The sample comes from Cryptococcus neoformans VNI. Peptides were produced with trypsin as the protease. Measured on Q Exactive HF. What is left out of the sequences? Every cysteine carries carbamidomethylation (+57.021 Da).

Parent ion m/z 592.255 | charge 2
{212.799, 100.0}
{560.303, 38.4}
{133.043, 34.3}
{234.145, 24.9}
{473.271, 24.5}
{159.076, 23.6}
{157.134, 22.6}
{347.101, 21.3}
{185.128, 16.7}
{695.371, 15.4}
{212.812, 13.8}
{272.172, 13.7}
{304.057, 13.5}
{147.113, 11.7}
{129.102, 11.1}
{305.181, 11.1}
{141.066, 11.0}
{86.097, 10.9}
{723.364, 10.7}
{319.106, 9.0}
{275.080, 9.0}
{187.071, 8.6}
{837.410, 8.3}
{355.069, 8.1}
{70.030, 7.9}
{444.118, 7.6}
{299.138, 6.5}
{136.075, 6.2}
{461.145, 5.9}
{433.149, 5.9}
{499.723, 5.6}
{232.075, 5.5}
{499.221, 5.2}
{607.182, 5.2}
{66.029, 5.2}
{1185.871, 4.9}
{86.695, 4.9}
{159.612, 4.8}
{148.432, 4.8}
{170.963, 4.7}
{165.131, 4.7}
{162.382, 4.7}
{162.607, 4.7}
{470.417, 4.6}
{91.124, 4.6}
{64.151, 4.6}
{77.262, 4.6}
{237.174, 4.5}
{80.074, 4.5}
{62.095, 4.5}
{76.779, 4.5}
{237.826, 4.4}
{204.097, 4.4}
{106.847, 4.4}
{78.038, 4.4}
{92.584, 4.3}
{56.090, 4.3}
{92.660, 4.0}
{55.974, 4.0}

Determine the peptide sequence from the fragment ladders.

The neutral mass calculated from the precursor m/z 592.255 and charge 2+ is 1182.495 Da.

Stepping through the y ions from the C-terminus, beginning from water plus a proton (19.018):
y1 147.113: +128.095 = K
y2 234.145: +87.032 = S
y3 305.181: +71.036 = A
y5 473.271: +168.090 = a gap that may be A + P (this step gives no order)
y6 560.303: +87.032 = S
y7 723.364: +163.061 = Y
y8 837.410: +114.046 = N
The last y ion falls 346.09 short of MH+, which corresponds to a gap that may be C(+57.02) + W (this step gives no order)

Series: b; read from: N-terminus; start: a proton (1.007):
b(n) 187.071: +186.064 = a gap that may be W, or A + D, or E + G (this step gives no order)
b(n) 347.101: +160.030 = C(+57.02)
b(n) 461.145: +114.044 = N

Putting the steps together: [186.064 Da]CNYS[168.090 Da]ASK. This is not a full sequence.

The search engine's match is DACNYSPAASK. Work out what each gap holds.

186.064 = DA (calculated 186.064)
168.090 = PA (calculated 168.090)
Whole peptide: calculated 1182.498 Da, measured 1182.495.

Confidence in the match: 99%
Matched peaks: {"y1-H2O": 129.102, "immonium C(cam)": 133.043, "immonium Y": 136.075, "y1": 147.113, "a2": 159.076, "b2": 187.071, "y2": 234.145, "y3": 305.181, "a3": 319.106, "b3": 347.101, "a4": 433.149, "b4-NH3": 444.118, "b4": 461.145, "y5": 473.271, "y9++": 499.221, "y9++ M+1": 499.723, "y6": 560.303, "b5-NH3": 607.182, "y7": 723.364, "y8": 837.410}